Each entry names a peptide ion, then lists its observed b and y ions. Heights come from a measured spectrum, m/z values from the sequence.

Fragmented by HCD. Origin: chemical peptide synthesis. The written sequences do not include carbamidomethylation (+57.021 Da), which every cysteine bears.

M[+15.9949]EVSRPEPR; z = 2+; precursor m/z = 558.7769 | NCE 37
    mass:175.119; height:343; assignment:y1
    mass:272.172; height:1000; assignment:y2
    mass:277.085; height:104; assignment:b2
    mass:327.688; height:74; assignment:y5²⁺
    mass:371.204; height:57; assignment:y6²⁺
    mass:376.154; height:50; assignment:b3
    mass:420.738; height:403; assignment:y7²⁺
    mass:485.259; height:93; assignment:y8²⁺
    mass:498.267; height:419; assignment:y4
    mass:845.382; height:124; assignment:b7

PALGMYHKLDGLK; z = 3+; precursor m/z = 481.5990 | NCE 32
    mass:147.113; height:658; assignment:y1
    mass:169.097; height:894; assignment:b2
    mass:260.197; height:48; assignment:y2
    mass:282.181; height:143; assignment:b3
    mass:317.218; height:636; assignment:y3
    mass:339.203; height:126; assignment:b4
    mass:405.745; height:219; assignment:y7²⁺
    mass:432.245; height:174; assignment:y4
    mass:449.734; height:47; assignment:b8²⁺
    mass:470.243; height:102; assignment:b5
    mass:487.277; height:250; assignment:y8²⁺
    mass:545.329; height:461; assignment:y5
    mass:552.797; height:125; assignment:y9²⁺
    mass:563.789; height:100; assignment:b10²⁺
    mass:581.308; height:926; assignment:y10²⁺
    mass:592.300; height:36; assignment:b11²⁺
    mass:633.307; height:87; assignment:b6
    mass:637.850; height:1000; assignment:y11²⁺
    mass:673.368; height:781; assignment:y12²⁺
    mass:810.483; height:409; assignment:y7
    mass:973.547; height:263; assignment:y8
    mass:1161.609; height:189; assignment:y10

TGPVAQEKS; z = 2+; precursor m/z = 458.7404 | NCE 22
    mass:106.050; height:11; assignment:y1
    mass:159.076; height:79; assignment:b2
    mass:234.145; height:29; assignment:y2
    mass:256.129; height:27; assignment:b3
    mass:355.198; height:55; assignment:b4
    mass:363.187; height:25; assignment:y3
    mass:379.706; height:1000; assignment:y7²⁺
    mass:406.219; height:21; assignment:b8²⁺
    mass:408.217; height:121; assignment:y8²⁺
    mass:426.235; height:28; assignment:b5
    mass:491.246; height:51; assignment:y4
    mass:554.293; height:15; assignment:b6
    mass:562.283; height:172; assignment:y5
    mass:661.352; height:59; assignment:y6
    mass:683.336; height:25; assignment:b7
    mass:758.404; height:133; assignment:y7
    mass:811.431; height:8; assignment:b8
    mass:815.426; height:49; assignment:y8

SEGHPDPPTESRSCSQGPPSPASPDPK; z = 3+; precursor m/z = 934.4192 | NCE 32
    mass:147.113; height:78; assignment:y1
    mass:244.166; height:1000; assignment:y2
    mass:411.162; height:568; assignment:b4
    mass:456.245; height:105; assignment:y4
    mass:496.756; height:14; assignment:y10²⁺
    mass:508.215; height:20; assignment:b5
    mass:543.277; height:45; assignment:y5
    mass:623.242; height:550; assignment:b6
    mass:711.367; height:66; assignment:y7
    mass:798.399; height:15; assignment:y8
    mass:877.910; height:60; assignment:y17²⁺
    mass:895.452; height:17; assignment:y9
    mass:905.376; height:35; assignment:b17²⁺
    mass:992.505; height:20; assignment:y10
    mass:1041.481; height:26; assignment:y20²⁺
    mass:1045.945; height:30; assignment:b20²⁺
    mass:1047.438; height:31; assignment:b10
    mass:1049.526; height:36; assignment:y11
    mass:1090.008; height:551; assignment:y21²⁺
    mass:1129.990; height:26; assignment:b22²⁺
    mass:1147.521; height:25; assignment:y22²⁺
    mass:1173.506; height:41; assignment:b23²⁺
    mass:1196.048; height:159; assignment:y23²⁺
    mass:1279.546; height:216; assignment:b25²⁺